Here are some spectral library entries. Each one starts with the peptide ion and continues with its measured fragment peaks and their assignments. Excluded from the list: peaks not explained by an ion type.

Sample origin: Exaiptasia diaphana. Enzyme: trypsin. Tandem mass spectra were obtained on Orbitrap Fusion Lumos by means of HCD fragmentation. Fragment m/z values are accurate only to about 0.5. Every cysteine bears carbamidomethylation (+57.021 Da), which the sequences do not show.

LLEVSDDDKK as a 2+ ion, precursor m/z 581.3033
129.16 [9999] (y_1-H2O)
147.15 [3349] (y_1)
199.24 [7458] (a_2)
227.22 [3600] (b_2)
275.19 [1687] (y_2)
356.25 [1890] (b_3)
390.29 [2835] (y_3)
707.39 [3418] (y_6)
708.43 [1808] (y_6 13C)
806.46 [3181] (y_7)
917.52 [1672] (y_8-H2O)
918.43 [2108] (y_8-NH3)
935.53 [5544] (y_8)
936.51 [3511] (y_8 13C)
Probability: 99%

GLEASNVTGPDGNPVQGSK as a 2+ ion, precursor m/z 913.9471
129.15 [1784] (y_1-H2O)
143.06 [3366] (a_2)
147.21 [1333] (y_1)
171.12 [3532] (b_2)
273.23 [1278] (y_3-H2O)
291.22 [2607] (y_3)
300.24 [2854] (b_3)
371.23 [1324] (b_4)
402.32 [2595] (y_4-NH3)
419.31 [3156] (y_4)
554.40 [864] (b_6-H2O)
555.30 [1045] (b_6-NH3)
597.43 [984] (y_6-H2O)
598.44 [1106] (y_6-NH3)
615.41 [9911] (y_6)
616.37 [3518] (y_6 13C)
654.42 [1974] (b_7-NH3)
671.40 [1571] (b_7)
672.43 [837] (b_7 13C)
729.49 [1576] (y_7)
755.46 [989] (b_8-NH3)
772.38 [918] (b_8)
786.51 [3767] (y_8)
787.49 [1564] (y_8 13C)
998.57 [5444] (y_10)
999.57 [2859] (y_10 13C)
1038.55 [931] (y_11-NH3)
1055.58 [8510] (y_11)
1056.60 [4709] (y_11 13C)
1138.60 [850] (y_12-H2O)
1139.62 [1063] (y_12-NH3)
1156.66 [9999] (y_12)
1157.59 [6235] (y_12 13C)
1255.71 [1434] (y_13)
1256.70 [890] (y_13 13C)
Probability: 99%